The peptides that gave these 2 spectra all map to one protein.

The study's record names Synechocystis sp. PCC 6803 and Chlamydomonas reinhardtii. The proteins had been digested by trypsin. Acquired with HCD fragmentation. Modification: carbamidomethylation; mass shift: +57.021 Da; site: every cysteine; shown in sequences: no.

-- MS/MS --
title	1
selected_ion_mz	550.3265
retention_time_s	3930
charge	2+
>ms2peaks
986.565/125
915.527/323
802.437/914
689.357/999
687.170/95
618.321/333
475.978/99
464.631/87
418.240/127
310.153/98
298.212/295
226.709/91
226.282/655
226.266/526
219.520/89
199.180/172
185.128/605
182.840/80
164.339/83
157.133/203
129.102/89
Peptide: LAILAAESGVR (99%)
Ions assigned: 689.357 (y7+), 802.437 (y8+), 185.128 (b2+), 618.321 (y6+), 915.527 (y9+), 298.212 (b3+), 157.133 (a2+), 418.240 (y4+), 986.565 (y10+)

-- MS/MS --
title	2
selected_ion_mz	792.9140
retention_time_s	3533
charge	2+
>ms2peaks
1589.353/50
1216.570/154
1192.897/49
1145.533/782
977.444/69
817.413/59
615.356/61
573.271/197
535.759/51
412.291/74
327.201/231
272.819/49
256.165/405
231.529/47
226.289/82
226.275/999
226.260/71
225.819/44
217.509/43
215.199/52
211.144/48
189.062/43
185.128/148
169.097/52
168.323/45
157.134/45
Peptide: LAALAPACSDQQLAR (99%)
Ions assigned: 1145.533 (y10+), 256.165 (b3+), 327.201 (int. AALA), 573.271 (y10++), 1216.570 (y11+), 185.128 (b2+), 977.444 (y8+), 615.356 (y5+), 817.413 (y7+), 169.097 (int. AP), 157.134 (a2+)

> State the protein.
Uncharacterized protein (CHLRE_03g145867v5, A0A2K3DVD3, Chlamydomonas reinhardtii).

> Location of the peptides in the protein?
LAALAPACSDQQLAR (149-163), LAILAAESGVR (494-504).

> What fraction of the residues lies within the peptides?
Sequence coverage: 26/876 residues, 3%.